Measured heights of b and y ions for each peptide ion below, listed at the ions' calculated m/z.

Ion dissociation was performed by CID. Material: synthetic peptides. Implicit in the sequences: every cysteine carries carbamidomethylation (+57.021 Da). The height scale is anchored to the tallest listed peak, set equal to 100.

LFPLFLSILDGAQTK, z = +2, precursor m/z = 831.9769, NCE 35
248.160 1 y2
261.160 1 b2
358.213 4 b3
376.219 4 y3
423.240 1 y8 2+
447.256 3 y4
471.297 3 b4
504.278 10 y5
523.298 1 y10 2+
596.832 1 y11 2+
618.365 8 b5
619.305 25 y6
653.374 5 y12 2+
701.901 100 y13 2+
731.449 15 b6
732.389 29 y7
775.435 6 y14 2+
818.481 5 b7
845.473 10 y8
931.565 9 b8
932.505 23 y9
1044.649 15 b9
1045.589 17 y10
1159.676 8 b10
1192.657 5 y11
1216.698 2 b11
1287.735 8 b12
1305.741 2 y12
1402.794 9 y13
1415.793 5 b13
1516.841 2 b14

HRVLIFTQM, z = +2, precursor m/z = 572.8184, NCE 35
278.117 16 y2
294.167 11 b2
310.206 2 b5 2+
379.165 16 y3
383.740 12 b6 2+
393.236 5 b3
434.264 21 b7 2+
498.293 100 b8 2+
504.289 2 y8 2+
506.320 26 b4
526.233 36 y4
619.404 90 b5
639.317 10 y5
752.401 3 y6
766.472 49 b6
851.470 7 y7
867.520 28 b7
995.578 9 b8
1007.571 2 y8

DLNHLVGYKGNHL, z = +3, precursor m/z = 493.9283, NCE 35
192.106 1 y3 2+
229.118 21 b2
269.161 4 y2
284.664 6 y5 2+
297.156 1 b5 2+
343.161 4 b3
346.690 5 b6 2+
366.195 7 y6 2+
375.201 3 b7 2+
383.204 4 y3
394.706 16 y7 2+
440.225 28 y4
444.240 44 y8 2+
456.732 28 b8 2+
480.220 14 b4
500.782 4 y9 2+
520.780 2 b9 2+
549.291 2 b10 2+
568.320 9 y5
569.312 43 y10 2+
593.304 20 b5
606.312 12 b11 2+
626.333 88 y11 2+
674.841 100 b12 2+
682.875 3 y12 2+
692.373 15 b6
731.383 2 y6
749.394 8 b7
788.405 13 y7
887.473 9 y8
912.457 9 b8
1000.557 3 y9
1040.552 1 b9
1211.617 1 b11

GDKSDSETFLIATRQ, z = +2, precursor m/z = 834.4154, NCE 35
301.151 3 b3
303.178 5 y2
360.146 1 b7 2+
388.183 5 b4
404.225 17 y3
475.262 100 y4
475.277 100 y8 2+
484.204 1 b9 2+
503.210 21 b5
583.314 1 y10 2+
588.346 58 y5
590.242 6 b6
597.288 1 b11 2+
683.330 3 b13 2+
684.344 3 y12 2+
701.430 53 y6
719.284 18 b7
748.391 92 y13 2+
761.381 71 b14 2+
805.905 3 y14 2+
820.332 8 b8
848.499 39 y7
949.547 65 y8
967.400 19 b9
1078.589 25 y9
1080.484 35 b10
1165.621 61 y10
1193.568 77 b11
1264.606 20 b12
1280.648 30 y11
1365.653 7 b13
1367.680 49 y12
1495.775 1 y13
1521.754 2 b14

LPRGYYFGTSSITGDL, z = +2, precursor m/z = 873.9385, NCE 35
247.129 1 y2
304.150 1 y3
367.245 1 b3
405.198 12 y4
424.267 1 b4
477.745 1 b8 2+
518.282 4 y5
528.269 1 b9 2+
587.330 11 b5
605.314 5 y6
615.301 3 b11 2+
671.843 4 b12 2+
692.346 7 y7
722.367 18 b13 2+
750.393 27 b6
768.870 3 y14 2+
793.394 4 y8
808.391 100 b15 2+
817.396 19 y15 2+
850.415 13 y9
897.462 21 b7
954.483 8 b8
997.484 13 y10
1055.531 15 b9
1142.563 13 b10
1160.547 6 y11
1229.595 9 b11
1323.610 1 y12
1342.679 37 b12
1380.632 2 y13
1443.727 2 b13
1500.748 1 b14
1536.733 1 y14
1615.775 1 b15
1633.786 1 y15

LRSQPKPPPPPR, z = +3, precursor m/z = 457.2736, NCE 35
175.119 1 y1
179.116 1 b3 2+
185.116 1 y3 2+
233.642 8 y4 2+
243.145 1 b4 2+
270.192 3 b2
272.172 1 y2
282.169 16 y5 2+
291.672 4 b5 2+
330.695 100 y6 2+
355.719 12 b6 2+
357.224 3 b3
369.224 3 y3
394.742 1 y7 2+
404.245 33 b7 2+
443.269 3 y8 2+
452.772 5 b8 2+
466.277 15 y4
485.283 44 b4
549.825 1 b10 2+
550.814 2 y10 2+
563.330 27 y5
582.336 4 b5
598.351 2 b11 2+
628.865 1 y11 2+
660.383 54 y6
710.431 55 b6
788.478 1 y7
807.484 1 b7

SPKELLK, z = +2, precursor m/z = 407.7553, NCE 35
147.113 34 y1
185.092 14 b2
221.618 1 b4 2+
260.197 9 y2
278.160 2 b5 2+
313.187 6 b3
315.713 50 y5 2+
334.703 3 b6 2+
364.239 65 y6 2+
373.281 19 y3
442.230 16 b4
502.324 24 y4
555.314 25 b5
630.419 44 y5
668.398 100 b6
727.471 4 y6

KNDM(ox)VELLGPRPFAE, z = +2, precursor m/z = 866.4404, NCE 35
243.145 1 b2
358.172 8 b3
366.166 1 y3
387.201 1 y7 2+
463.219 8 y4
480.247 1 b8 2+
500.285 1 y9 2+
505.208 4 b4
557.284 1 b10 2+
604.276 5 b5
614.340 1 y11 2+
619.320 2 y5
635.335 4 b11 2+
716.373 31 y6
733.319 7 b6
745.371 1 y13 2+
757.395 7 b13 2+
773.394 100 y7
792.914 28 b14 2+
802.393 9 y14 2+
846.403 10 b7
886.478 29 y8
959.487 26 b8
999.562 26 y9
1016.508 8 b9
1113.561 1 b10
1128.605 27 y10
1227.673 15 y11
1269.662 7 b11
1374.709 12 y12
1489.736 7 y13
1584.820 1 b14
1603.778 8 y14

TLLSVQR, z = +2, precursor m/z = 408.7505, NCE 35
175.119 2 y1
215.139 39 b2
245.143 1 y4 2+
301.685 5 y5 2+
303.178 4 y2
328.223 11 b3
358.227 4 y6 2+
402.246 5 y3
415.255 1 b4
489.278 27 y4
514.324 2 b5
602.362 100 y5
642.382 1 b6
715.446 1 y6

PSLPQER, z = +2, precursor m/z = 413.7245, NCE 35
175.119 2 y1
185.092 15 b2
265.140 2 y4 2+
298.176 12 b3
304.162 1 y2
321.682 7 y5 2+
365.198 1 y6 2+
395.229 1 b4
432.220 2 y3
523.287 1 b5
529.273 100 y4
642.357 29 y5
652.330 2 b6
729.389 19 y6

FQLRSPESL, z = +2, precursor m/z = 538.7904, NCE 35
219.134 26 y2
273.163 1 b4 2+
276.134 53 b2
316.679 1 b5 2+
348.177 2 y3
365.206 2 b6 2+
389.218 11 b3
401.227 4 y7 2+
429.727 19 b7 2+
445.229 16 y4
465.256 7 y8 2+
473.243 100 b8 2+
532.261 1 y5
545.319 23 b4
632.352 23 b5
688.362 29 y6
729.404 2 b6
801.446 97 y7
858.447 61 b7
929.505 2 y8
945.479 11 b8

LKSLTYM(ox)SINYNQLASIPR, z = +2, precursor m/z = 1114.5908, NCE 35
385.256 9 y3
442.302 2 b4
472.288 23 y4
527.286 1 b9 2+
531.291 1 y9 2+
543.325 28 y5
543.350 28 b5
584.308 1 b10 2+
588.312 1 y10 2+
656.409 22 y6
688.370 6 y12 2+
706.413 13 b6
784.468 13 y7
853.449 13 b7
893.943 2 y15 2+
898.510 43 y8
922.467 5 b16 2+
940.481 9 b8
950.485 3 y16 2+
1027.535 1 b18 2+
1053.565 29 b9
1058.049 6 y18 2+
1061.574 38 y9
1167.608 18 b10
1175.617 100 y10
1288.701 27 y11
1330.671 14 b11
1375.733 62 y12
1444.714 8 b12
1522.768 34 y13
1572.773 9 b13
1685.832 41 y14
1685.857 41 b14
1756.894 22 b15
1786.879 22 y15
1843.926 9 b16
1899.963 6 y16
1957.010 36 b17
1986.995 9 y17

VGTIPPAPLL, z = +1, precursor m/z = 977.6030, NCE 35
342.239 2 y3
371.229 1 b4
413.276 1 y4
468.282 1 b5
510.329 2 y5
565.334 1 b6
607.381 100 y6
636.372 11 b7
720.465 3 y7
733.424 5 b8
821.513 1 y8
846.508 39 b9
878.535 1 y9